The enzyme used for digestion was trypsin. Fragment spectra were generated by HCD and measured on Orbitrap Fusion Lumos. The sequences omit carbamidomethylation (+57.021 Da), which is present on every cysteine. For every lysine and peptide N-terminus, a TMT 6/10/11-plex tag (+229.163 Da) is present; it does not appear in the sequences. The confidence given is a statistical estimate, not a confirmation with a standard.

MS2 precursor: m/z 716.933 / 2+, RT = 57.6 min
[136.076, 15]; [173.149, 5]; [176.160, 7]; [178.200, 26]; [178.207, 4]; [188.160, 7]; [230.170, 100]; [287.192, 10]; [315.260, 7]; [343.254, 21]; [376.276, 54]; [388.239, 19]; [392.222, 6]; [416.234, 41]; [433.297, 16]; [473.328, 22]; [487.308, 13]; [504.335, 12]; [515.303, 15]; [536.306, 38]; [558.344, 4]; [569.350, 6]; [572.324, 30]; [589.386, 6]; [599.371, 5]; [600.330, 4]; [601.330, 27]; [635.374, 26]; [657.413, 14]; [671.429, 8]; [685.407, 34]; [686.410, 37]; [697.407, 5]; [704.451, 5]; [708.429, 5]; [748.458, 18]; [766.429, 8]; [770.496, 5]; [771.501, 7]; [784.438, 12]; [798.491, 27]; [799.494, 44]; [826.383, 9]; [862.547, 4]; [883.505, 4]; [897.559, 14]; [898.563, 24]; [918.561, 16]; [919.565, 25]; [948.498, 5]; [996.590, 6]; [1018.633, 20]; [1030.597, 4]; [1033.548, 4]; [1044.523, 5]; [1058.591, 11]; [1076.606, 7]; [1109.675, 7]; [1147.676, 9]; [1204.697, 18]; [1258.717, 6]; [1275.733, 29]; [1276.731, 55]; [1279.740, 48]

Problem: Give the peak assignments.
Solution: whole tag = 230.170, y1 = 376.276, b2 = 416.234, y2 = 536.306, b5 = 685.407, b4 = 572.324, b6 = 798.491, y3 = 635.374, a2 = 388.239, y4 = 748.458, y6 = 918.561, b3 = 515.303, b7 = 897.559, a5 = 657.413, a3 = 487.308, b1 = 287.192, a6 = 770.496

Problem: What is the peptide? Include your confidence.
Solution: GEVGLLVCK - 0.99

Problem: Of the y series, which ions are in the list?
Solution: y1, y2, y3, y4 and y6.

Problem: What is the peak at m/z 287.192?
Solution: m/z 287.192 is identified as b1, representing the first residue (G), charge 1+.